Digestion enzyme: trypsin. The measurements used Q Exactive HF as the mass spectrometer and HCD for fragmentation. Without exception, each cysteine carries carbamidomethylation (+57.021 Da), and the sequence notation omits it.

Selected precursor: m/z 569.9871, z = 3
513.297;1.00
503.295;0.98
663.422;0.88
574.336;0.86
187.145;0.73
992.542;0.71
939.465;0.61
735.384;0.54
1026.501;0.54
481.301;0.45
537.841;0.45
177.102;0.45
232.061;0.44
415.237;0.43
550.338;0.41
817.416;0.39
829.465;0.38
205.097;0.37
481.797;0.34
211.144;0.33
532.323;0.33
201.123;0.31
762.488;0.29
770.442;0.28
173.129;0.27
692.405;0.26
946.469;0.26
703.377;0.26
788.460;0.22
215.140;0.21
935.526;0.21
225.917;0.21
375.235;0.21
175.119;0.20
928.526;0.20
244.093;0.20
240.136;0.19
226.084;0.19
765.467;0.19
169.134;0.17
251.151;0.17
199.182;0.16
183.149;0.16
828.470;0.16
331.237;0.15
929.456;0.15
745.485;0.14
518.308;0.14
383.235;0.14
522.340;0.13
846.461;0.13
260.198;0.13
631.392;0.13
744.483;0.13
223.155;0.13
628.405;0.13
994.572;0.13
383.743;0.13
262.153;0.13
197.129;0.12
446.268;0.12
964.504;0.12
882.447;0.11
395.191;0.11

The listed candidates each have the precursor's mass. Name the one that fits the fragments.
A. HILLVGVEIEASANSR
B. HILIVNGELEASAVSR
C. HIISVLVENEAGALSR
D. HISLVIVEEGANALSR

HIISVLVENEAGALSR, labeled C. Matched b and y ion counts: 3 for A, 3 for B, 13 for C and 10 for D.

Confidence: 99%
Peak labels:
- y1, 175.119
- a2, 223.155
- b2, 251.151
- y2, 262.153
- y3, 375.235
- y4, 446.268
- y5, 503.295
- a5, 522.340
- b5-H2O, 532.323
- b5, 550.338
- y6, 574.336
- b6, 663.422
- y7, 703.377
- b7-H2O, 744.483
- b7, 762.488
- y8, 817.416
- y9, 946.469